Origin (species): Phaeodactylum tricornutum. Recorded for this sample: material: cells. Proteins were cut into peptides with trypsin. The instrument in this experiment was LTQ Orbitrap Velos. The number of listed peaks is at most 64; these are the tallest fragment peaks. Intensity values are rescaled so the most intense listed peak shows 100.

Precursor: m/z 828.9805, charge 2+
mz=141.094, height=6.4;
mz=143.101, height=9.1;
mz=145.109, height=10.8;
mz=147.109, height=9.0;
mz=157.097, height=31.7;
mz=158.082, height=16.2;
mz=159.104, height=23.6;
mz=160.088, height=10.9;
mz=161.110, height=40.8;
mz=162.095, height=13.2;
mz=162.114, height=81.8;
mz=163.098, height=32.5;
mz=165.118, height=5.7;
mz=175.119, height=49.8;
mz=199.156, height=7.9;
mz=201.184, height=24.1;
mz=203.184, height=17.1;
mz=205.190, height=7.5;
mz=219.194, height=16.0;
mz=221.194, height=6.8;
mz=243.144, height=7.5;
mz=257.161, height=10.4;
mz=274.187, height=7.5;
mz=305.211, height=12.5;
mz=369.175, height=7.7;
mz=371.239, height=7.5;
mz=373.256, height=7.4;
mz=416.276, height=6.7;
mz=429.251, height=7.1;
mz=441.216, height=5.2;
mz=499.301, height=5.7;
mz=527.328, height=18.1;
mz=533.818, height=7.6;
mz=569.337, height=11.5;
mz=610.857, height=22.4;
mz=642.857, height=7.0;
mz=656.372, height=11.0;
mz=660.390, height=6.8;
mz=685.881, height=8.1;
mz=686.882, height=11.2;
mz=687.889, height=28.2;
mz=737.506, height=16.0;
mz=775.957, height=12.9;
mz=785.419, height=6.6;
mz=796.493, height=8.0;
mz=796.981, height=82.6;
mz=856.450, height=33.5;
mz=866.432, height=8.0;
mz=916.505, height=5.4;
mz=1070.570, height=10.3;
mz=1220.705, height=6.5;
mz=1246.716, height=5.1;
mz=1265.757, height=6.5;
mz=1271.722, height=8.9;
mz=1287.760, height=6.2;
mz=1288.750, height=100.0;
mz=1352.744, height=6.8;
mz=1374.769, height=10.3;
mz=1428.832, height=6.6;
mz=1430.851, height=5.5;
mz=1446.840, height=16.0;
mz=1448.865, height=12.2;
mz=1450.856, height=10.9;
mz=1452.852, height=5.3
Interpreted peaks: 175.119 y1, 257.161 y2-NH3, 274.187 y2, 305.211 whole tag, 373.256 y3, 527.328 y5-CH4SO, 533.818 b4++, 569.337 b5++, 642.857 b6++, 656.372 y6-CH4SO, 737.506 b1, 785.419 y7-CH4SO, 796.981 precursor-CH4SO++, 856.450 y8-CH4SO, 1220.705 b6-CH4SO
Candidate: [iTRAQ8plex]-K[iTRAQ8plex]AEEAM[Oxidation]VVR
Estimated probability: 0.90
Chemical formula: C57[13C]14H125N19[15N]2O21S; Calculated monoisotopic mass: 1655.9490 Da; Matched intensity: 28%; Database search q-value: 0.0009; Protein: fructose-bisphosphate aldolase (Fba3, B7G4R3); Position in protein: 335-343; Taxon: Phaeodactylum tricornutum; Stretches of unproven order: A2-E4